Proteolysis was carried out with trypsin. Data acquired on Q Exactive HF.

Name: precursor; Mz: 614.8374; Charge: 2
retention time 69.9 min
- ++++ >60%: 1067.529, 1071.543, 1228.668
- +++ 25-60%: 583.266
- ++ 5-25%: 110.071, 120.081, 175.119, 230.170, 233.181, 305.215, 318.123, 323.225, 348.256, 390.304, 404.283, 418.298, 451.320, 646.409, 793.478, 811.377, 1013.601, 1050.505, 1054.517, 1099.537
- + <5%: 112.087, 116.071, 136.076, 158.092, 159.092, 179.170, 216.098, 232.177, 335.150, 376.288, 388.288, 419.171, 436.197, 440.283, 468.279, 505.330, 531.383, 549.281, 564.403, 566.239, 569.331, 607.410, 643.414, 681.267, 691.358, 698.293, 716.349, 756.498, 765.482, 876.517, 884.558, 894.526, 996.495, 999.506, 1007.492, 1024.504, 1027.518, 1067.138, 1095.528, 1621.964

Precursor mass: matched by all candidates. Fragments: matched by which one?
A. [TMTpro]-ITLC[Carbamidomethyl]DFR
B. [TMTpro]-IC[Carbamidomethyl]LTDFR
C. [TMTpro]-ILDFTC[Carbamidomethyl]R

[TMTpro]-ILDFTC[Carbamidomethyl]R, candidate C.

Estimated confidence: confident
Assigned peaks:
- 112.087: immonium R-NH3
- 120.081: immonium F
- 158.092: y1-NH3
- 175.119: y1
- 305.215: cleaved tag
- 318.123: y2-NH3
- 335.150: y2
- 390.304: a1
- 418.298: b1
- 419.171: y3-NH3
- 436.197: y3
- 531.383: b2
- 566.239: y4-NH3
- 583.266: y4
- 646.409: b3
- 681.267: y5-NH3
- 698.293: y5
- 765.482: a4
- 793.478: b4
- 811.377: y6
- 876.517: b5-H2O
- 894.526: b5
- 1228.668: parent